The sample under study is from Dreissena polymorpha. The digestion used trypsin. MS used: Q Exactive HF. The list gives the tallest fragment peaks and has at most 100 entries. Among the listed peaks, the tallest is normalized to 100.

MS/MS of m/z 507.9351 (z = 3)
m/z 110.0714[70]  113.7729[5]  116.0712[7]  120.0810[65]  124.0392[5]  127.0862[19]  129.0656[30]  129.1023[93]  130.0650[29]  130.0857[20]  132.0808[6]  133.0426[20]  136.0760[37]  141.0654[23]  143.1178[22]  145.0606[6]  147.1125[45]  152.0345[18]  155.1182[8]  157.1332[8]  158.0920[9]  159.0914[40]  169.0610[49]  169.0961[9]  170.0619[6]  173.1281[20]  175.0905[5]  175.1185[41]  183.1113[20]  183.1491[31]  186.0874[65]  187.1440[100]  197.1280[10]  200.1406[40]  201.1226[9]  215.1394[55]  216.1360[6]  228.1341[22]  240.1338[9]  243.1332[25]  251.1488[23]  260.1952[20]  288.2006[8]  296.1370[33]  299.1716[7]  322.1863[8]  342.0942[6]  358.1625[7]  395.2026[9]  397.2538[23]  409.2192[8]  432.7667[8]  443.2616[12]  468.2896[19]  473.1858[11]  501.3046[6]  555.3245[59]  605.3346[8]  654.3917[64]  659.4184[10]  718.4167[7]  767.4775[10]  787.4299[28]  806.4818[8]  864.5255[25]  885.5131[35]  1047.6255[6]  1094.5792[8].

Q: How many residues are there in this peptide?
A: Peptide length = 14 residues.

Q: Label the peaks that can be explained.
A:
- imm H, 110.0714
- y1-H2O, 129.1023
- y1-NH3, 130.0857
- y1, 147.1125
- a2, 158.0920
- b2-NH3, 169.0610
- b2, 186.0874
- y2, 260.1952
- internal SAH, 296.1370
- b3, 299.1716
- internal AHL, 322.1863
- internal LED, 358.1625
- internal VSAH, 395.2026
- y3, 397.2538
- internal SAHL, 409.2192
- y8 2+, 432.7667
- y4, 468.2896
- internal LEDD, 473.1858
- y5, 555.3245
- internal PIVSAH, 605.3346
- y6, 654.3917
- y7, 767.4775
- y8, 864.5255
- y10, 1094.5792

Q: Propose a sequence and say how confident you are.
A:
1. GQLEDDPIVSAHLK, secure

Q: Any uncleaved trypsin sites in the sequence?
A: None.

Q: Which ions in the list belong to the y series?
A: y1, y2, y3, y4, y5, y6, y7, y8 and y10.

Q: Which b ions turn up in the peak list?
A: b2 and b3.

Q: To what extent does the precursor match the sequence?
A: Calculated m/z 507.9351 implies an error of 0.0 ppm.